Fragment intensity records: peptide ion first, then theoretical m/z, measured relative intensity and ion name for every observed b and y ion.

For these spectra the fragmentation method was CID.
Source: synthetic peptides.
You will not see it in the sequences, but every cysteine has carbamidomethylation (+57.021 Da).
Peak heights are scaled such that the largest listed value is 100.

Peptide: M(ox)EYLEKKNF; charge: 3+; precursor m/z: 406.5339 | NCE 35
166.086	14	y1
268.663	34	y4(2+)
277.085	10	b2
280.129	3	y2
333.184	26	y5(2+)
389.727	48	y6(2+)
440.149	5	b3
469.736	4	b7(2+)
471.258	100	y7(2+)
526.758	23	b8(2+)
535.779	66	y8(2+)
536.319	38	y4
665.362	2	y5
682.275	2	b5
778.446	10	y6
941.509	1	y7

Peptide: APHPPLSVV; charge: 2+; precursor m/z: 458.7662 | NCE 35
169.097	2	b2
202.108	1	b4(2+)
217.155	12	y2
304.187	4	y3
306.156	8	b3
307.176	4	b6(2+)
350.692	6	b7(2+)
374.721	1	y7(2+)
400.227	89	b8(2+)
403.209	2	b4
417.271	1	y4
423.248	3	y8(2+)
500.262	1	b5
514.324	4	y5
611.376	13	y6
613.346	24	b6
700.378	36	b7
748.435	1	y7
799.446	100	b8
845.488	1	y8

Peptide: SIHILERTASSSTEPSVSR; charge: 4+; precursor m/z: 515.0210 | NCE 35
175.119	2	y1
181.113	1	y3(2+)
201.123	1	b2
224.629	1	y4(2+)
226.137	1	b4(2+)
262.151	4	y2
273.156	65	y5(2+)
283.836	1	b7(3+)
337.677	2	y6(2+)
338.182	1	b3
341.198	1	b9(3+)
361.219	7	y3
388.201	2	y7(2+)
399.219	1	b11(3+)
425.251	1	b7(2+)
428.230	1	b12(3+)
431.717	1	y8(2+)
448.251	13	y4
451.266	4	b4
461.912	6	b13(3+)
475.775	2	b8(2+)
504.927	39	b14(3+)
518.749	1	y10(2+)
537.278	3	b15(3+)
545.304	69	y5
554.809	2	b10(2+)
564.350	1	b5
566.288	3	b16(3+)
573.967	1	y16(3+)
598.325	3	b11(2+)
599.311	1	b17(3+)
604.791	1	y12(2+)
619.654	2	y17(3+)
628.322	1	b18(3+)
641.841	8	b12(2+)
657.348	3	y18(3+)
674.347	12	y6
692.365	12	b13(2+)
693.393	3	b6
756.886	100	b14(2+)
775.394	1	y7
805.413	1	b15(2+)
849.494	1	b7
860.447	1	y16(2+)
862.427	1	y8
898.463	1	b17(2+)
949.458	1	y9
1021.579	1	b9
1036.491	1	y10
1107.528	1	y11
1108.611	1	b10
1195.643	1	b11

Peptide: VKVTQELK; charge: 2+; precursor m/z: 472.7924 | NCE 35
147.113	3	y1
214.647	1	b4(2+)
228.171	25	b2
260.197	20	y2
309.676	4	y5(2+)
327.239	11	b3
343.198	1	b6(2+)
359.211	1	y6(2+)
389.239	2	y3
399.740	1	b7(2+)
423.258	43	y7(2+)
428.287	2	b4
517.298	4	y4
556.345	1	b5
618.346	41	y5
685.388	20	b6
717.414	100	y6
798.472	10	b7
845.509	3	y7

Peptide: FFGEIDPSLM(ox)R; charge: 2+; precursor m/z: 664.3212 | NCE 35
295.144	22	b2
310.165	1	y5(2+)
322.154	3	y2
352.166	7	b3
367.679	1	y6(2+)
424.221	2	y7(2+)
435.238	2	y3
481.208	29	b4
488.742	1	y8(2+)
517.253	7	y9(2+)
522.270	3	y4
590.787	9	y10(2+)
594.292	30	b5
619.323	100	y5
709.319	41	b6
734.350	90	y6
806.372	1	b7
847.434	59	y7
893.404	1	b8
976.477	8	y8
1006.488	4	b9
1033.498	67	y9
1153.523	3	b10
1180.567	1	y10

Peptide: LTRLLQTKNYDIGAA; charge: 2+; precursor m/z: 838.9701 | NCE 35
331.198	5	y4
371.240	8	b3
426.217	1	y8(2+)
446.225	2	y5
484.324	15	b4
534.830	8	b9(2+)
597.312	46	y11(2+)
597.408	46	b5
609.288	6	y6
616.362	14	b10(2+)
673.875	100	b11(2+)
723.331	10	y7
725.467	79	b6
730.417	66	b12(2+)
731.904	13	y13(2+)
758.928	25	b13(2+)
782.428	14	y14(2+)
794.446	80	b14(2+)
826.515	19	b7
851.426	6	y8
952.473	19	y9
954.609	49	b8
1068.652	22	b9
1080.532	4	y10
1193.616	4	y11
1231.716	17	b10
1306.700	3	y12
1346.743	22	b11
1459.827	1	b12